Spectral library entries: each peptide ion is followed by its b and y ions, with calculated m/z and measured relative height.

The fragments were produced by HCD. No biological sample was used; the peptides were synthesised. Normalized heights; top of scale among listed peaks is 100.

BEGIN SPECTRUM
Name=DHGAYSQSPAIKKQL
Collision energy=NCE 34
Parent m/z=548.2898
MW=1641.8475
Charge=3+
# m/z	rel. int.	Annotation
132.102	9	y1
253.093	96	b2
260.160	10	y2
310.115	30	b3
315.221	4	y5²⁺
316.127	13	b6²⁺
350.739	4	y6²⁺
380.156	5	b7²⁺
381.152	54	b4
388.255	30	y3
399.266	100	y7²⁺
423.672	9	b8²⁺
442.782	20	y8²⁺
472.199	2	b9²⁺
506.811	2	y9²⁺
507.717	2	b10²⁺
516.350	42	y4
544.215	75	b5
550.327	5	y10²⁺
629.434	28	y5
631.247	41	b6
631.859	5	y11²⁺
692.354	4	b13²⁺
695.888	17	y13²⁺
700.472	26	y6
756.384	3	b14²⁺
759.306	33	b7
797.524	82	y7
846.338	23	b8
884.556	18	y8
1014.428	4	b10
1127.512	3	b11
1255.607	1	b12
END SPECTRUM

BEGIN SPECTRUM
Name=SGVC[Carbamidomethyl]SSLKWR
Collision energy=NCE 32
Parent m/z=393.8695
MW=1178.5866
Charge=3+
# m/z	rel. int.	Annotation
145.061	24	b2
175.119	33	y1
244.129	3	b3
245.150	2	y3²⁺
301.692	4	y4²⁺
345.208	10	y5²⁺
361.198	41	y2
388.724	21	y6²⁺
404.160	1	b4
468.740	100	y7²⁺
489.293	42	y3
518.274	10	y8²⁺
546.785	11	y9²⁺
602.377	23	y4
689.409	47	y5
776.441	61	y6
936.472	37	y7
END SPECTRUM

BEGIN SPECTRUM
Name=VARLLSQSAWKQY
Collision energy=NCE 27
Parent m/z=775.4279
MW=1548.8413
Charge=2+
# m/z	rel. int.	Annotation
182.081	3	y1
310.140	19	y2
327.214	3	b3
428.256	2	b8²⁺
438.235	23	y3
463.775	2	b9²⁺
553.382	10	b5
556.814	5	b10²⁺
620.862	9	b11²⁺
624.314	7	y4
640.414	2	b6
684.891	100	b12²⁺
695.351	3	y5
768.473	8	b7
782.383	2	y6
855.505	7	b8
926.542	49	b9
997.474	4	y8
1112.621	61	b10
1240.716	49	b11
END SPECTRUM